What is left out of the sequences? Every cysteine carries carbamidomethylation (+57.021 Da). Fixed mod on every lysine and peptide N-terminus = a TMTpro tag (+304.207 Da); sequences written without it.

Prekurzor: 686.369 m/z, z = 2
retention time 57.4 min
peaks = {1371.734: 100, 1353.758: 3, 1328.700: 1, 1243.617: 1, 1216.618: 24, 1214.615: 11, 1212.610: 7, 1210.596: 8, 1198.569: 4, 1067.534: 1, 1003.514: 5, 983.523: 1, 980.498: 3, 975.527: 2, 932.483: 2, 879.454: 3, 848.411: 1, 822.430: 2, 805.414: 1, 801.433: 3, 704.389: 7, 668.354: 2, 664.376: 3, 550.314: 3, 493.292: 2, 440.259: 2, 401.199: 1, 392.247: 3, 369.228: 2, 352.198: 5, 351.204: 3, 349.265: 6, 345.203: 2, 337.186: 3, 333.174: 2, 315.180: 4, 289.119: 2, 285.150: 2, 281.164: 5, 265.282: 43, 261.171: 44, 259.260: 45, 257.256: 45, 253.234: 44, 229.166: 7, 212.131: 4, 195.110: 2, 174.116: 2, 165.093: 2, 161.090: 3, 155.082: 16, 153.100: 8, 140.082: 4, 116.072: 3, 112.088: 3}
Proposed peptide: STGPGPMAPPR
Probability correct: 85%
Lower-ranked matches: none in contention
Matched intensity: 29%
Bonds covered: 7 of 10
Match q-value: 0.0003
Neutral mass: 1370.723 Da
Stretches of unproven order: P4-G5, P9-R11
Identified fragments:
112.088: R-NH3 immonium
352.198: y3-NH3
369.228: y3
392.247: b1
440.259: y4
493.292: b2
550.314: b3
668.354: y6
704.389: b5
801.433: b6
805.414: y8-NH3
822.430: y8
879.454: y9
932.483: b7
975.527: a8
980.498: y10
1003.514: b8
1371.734: p

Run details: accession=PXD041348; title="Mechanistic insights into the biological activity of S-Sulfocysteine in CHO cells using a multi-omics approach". The biological material was derived from Cricetulus griseus. The proteins underwent trypsin digestion. These spectra were measured on timsTOF Pro.